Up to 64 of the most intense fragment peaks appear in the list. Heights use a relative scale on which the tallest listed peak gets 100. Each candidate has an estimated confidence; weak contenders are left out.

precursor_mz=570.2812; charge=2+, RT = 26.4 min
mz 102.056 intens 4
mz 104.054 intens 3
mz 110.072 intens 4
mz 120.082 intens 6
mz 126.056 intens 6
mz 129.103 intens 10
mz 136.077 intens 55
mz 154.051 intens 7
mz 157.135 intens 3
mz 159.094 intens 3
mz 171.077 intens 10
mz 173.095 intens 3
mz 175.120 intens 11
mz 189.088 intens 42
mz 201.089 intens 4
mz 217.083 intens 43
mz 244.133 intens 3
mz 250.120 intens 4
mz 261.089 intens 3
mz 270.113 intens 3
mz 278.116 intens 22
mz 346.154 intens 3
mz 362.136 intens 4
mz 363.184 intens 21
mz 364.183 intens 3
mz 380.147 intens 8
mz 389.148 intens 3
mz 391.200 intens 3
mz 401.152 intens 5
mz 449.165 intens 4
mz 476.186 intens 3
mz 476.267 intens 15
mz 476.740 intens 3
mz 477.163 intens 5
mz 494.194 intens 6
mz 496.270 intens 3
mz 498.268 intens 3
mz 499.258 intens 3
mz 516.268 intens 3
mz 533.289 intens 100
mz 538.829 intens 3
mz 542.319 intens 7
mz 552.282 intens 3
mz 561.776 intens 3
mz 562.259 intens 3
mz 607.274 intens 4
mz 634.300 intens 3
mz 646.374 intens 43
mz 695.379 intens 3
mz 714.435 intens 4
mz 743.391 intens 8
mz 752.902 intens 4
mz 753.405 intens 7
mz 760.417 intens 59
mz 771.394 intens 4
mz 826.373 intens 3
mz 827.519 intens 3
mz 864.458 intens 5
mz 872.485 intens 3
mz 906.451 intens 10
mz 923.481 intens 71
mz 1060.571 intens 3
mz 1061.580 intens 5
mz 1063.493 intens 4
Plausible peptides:
- SEYNLGLGMR | very high
Error: +3.3 ppm
Bonds covered: 7 of 9
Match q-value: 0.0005
Protein: Heterodisulfide reductase subunit A (SAMN02745219_00919, A0A1M6DHM5)
Precursor neutral mass: 1138.548 Da
Residues whose order the peaks leave open: S1-E2, G8-M9
Fragment matches:
| m/z | ion |
|---|---|
| 175.120 | y1 |
| 363.184 | y3 |
| 476.267 | y4 |
| 533.289 | y5 |
| 646.374 | y6 |
| 760.417 | y7 |
| 923.481 | y8 |
| 217.083 | b2 |
| 380.147 | b3 |
| 494.194 | b4 |
| 607.274 | b5 |
| 346.154 | y3-NH3 |
| 516.268 | y5-NH3 |
| 743.391 | y7-NH3 |
| 906.451 | y8-NH3 |
| 362.136 | b3-H2O |
| 477.163 | b4-NH3 |
| 189.088 | a2 |
| 250.120 | internal-YN-CO |
| 278.116 | internal-YN |
| 391.200 | internal-YNL |
| 102.056 | imm(E) |
| 104.054 | imm(M) |
| 136.077 | imm(Y) |

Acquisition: Source organism: Desulfofundulus sp. TPOSR. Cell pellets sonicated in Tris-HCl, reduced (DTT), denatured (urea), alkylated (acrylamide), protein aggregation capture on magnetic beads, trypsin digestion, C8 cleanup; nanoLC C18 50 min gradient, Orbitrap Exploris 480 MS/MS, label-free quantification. Sample conditions: strain: TPOSR (DSM 110707); genome: GCF_011393055.1; material: cells; treatment: methanol (20 mM) as electron donor; time: mid-exponential phase. Proteolysis: trypsin. For these measurements the instrument was Orbitrap Exploris 480 and fragmentation was done by HCD.